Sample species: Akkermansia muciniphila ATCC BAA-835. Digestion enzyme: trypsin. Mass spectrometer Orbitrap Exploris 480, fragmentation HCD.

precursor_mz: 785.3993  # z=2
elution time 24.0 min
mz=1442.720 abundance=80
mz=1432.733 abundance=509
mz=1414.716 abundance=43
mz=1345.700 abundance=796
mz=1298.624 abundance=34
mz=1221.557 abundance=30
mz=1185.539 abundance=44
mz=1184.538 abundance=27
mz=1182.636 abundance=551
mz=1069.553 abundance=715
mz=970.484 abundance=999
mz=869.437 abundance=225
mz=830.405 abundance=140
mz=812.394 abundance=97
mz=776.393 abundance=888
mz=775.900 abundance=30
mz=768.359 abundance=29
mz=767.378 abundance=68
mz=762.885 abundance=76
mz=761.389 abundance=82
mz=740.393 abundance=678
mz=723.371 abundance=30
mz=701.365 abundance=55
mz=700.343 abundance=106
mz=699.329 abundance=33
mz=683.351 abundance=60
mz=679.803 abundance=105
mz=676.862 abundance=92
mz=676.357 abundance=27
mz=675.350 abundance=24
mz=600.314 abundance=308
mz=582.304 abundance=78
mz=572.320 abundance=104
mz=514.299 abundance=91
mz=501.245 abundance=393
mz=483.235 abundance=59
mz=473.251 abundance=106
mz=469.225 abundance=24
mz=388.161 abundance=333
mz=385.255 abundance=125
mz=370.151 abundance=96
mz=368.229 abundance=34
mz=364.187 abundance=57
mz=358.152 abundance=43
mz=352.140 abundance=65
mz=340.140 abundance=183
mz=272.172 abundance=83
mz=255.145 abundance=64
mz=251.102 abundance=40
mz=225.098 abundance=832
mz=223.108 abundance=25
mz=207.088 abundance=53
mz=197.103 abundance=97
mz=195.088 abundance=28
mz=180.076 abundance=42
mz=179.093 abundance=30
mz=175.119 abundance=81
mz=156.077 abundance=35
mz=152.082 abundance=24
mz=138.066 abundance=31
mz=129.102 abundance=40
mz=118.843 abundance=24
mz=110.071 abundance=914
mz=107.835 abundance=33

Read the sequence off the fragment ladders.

The precursor's neutral mass is 1568.784 Da, given m/z 785.3993 and charge 2+.

Start at 19.018 (water plus a proton) and follow the y series from the C-terminus:
y1 175.119: +156.101 = R
y2 272.172: +97.053 = P
y3 385.255: +113.083 = L/I
y4 514.299: +129.044 = E
y6 740.393: +226.094 = tentatively E + P, order unknown
y7 869.437: +129.044 = E
y8 970.484: +101.047 = T
y9 1069.553: +99.069 = V
y10 1182.636: +113.083 = L/I
y11 1345.700: +163.064 = Y
y12 1432.733: +87.033 = S
Remaining mass between the last y ion and MH+: 137.06 = H

From the N-terminus, the b series, with one proton (1.007) as its origin:
b2 225.098: +224.091 = tentatively H + S, order unknown
b3 388.161: +163.063 = Y
b4 501.245: +113.084 = L/I
b5 600.314: +99.069 = V
b6 701.365: +101.051 = T
b7 830.405: +129.040 = E
b 1185.539: +355.134 = residues not identified by this step
b 1298.624: +113.085 = L/I
From the final b ion to the whole peptide (MH+ minus water): 253.16 = tentatively P + R, order unknown

So far the sequence reads HSYLVTE{226.094}ELPR, with masses in place of the unread parts. Each L may be isoleucine.

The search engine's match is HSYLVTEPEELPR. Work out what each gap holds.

226.094: PE, 226.095 by calculation
The peptide's calculated mass is 1568.783 Da.

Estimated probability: 99%
Explained peaks:
* 110.071 = immonium H
* 175.119 = y1
* 197.103 = a2
* 207.088 = b2-H2O
* 223.108 = int SY-CO
* 225.098 = b2
* 251.102 = int SY
* 255.145 = y2-NH3
* 272.172 = y2
* 364.187 = int SYL
* 368.229 = y3-NH3
* 370.151 = b3-H2O
* 385.255 = y3
* 388.161 = b3
* 473.251 = a4
* 483.235 = b4-H2O
* 501.245 = b4
* 514.299 = y4
* 572.320 = a5
* 582.304 = b5-H2O
* 600.314 = b5
* 683.351 = b6-H2O
* 701.365 = b6
* 723.371 = y6-NH3
* 740.393 = y6
* 776.393 = parent-H2O^2+
* 812.394 = b7-H2O
* 830.405 = b7
* 869.437 = y7
* 970.484 = y8
* 1069.553 = y9
* 1182.636 = y10
* 1185.539 = b10
* 1298.624 = b11
* 1345.700 = y11
* 1414.716 = y12-H2O
* 1432.733 = y12